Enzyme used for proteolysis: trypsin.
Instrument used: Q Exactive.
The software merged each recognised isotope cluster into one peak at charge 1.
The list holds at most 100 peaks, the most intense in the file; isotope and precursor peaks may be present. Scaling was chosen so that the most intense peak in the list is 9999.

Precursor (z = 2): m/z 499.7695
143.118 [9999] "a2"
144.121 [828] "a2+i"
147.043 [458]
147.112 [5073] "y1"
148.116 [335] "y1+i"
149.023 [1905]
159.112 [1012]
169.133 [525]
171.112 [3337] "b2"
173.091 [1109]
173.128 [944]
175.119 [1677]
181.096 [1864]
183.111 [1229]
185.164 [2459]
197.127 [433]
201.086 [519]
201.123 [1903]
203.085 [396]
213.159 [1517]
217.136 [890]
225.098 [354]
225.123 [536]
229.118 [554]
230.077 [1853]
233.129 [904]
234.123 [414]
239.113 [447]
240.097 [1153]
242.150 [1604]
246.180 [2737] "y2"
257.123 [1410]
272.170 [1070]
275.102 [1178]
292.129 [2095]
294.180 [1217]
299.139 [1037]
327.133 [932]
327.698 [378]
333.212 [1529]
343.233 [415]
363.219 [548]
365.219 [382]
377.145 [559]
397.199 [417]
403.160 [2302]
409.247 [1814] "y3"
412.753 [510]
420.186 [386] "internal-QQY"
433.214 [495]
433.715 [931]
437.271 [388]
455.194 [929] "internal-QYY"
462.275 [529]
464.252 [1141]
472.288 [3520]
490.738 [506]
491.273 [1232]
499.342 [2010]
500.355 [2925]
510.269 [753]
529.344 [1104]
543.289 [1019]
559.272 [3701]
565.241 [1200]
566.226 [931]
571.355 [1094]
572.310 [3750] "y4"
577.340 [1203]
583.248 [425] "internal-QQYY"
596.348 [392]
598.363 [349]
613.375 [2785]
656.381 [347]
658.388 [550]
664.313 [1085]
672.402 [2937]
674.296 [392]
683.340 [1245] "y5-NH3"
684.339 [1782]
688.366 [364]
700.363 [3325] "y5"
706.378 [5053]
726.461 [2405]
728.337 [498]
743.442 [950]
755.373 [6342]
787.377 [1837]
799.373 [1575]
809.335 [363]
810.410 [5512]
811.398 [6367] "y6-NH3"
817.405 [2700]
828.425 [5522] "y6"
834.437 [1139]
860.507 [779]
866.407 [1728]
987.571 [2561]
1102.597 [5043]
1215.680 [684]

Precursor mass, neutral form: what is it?
It comes to 997.524 Da, via (m/z − 1.00728) × 2.

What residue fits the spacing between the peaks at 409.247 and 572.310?
That is a gap of 163.063, so it matches tyrosine (Y) (residue mass 163.063).

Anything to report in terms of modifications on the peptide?
No, none to report.

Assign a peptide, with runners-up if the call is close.
GLQQYYVK
Match confidence: 99%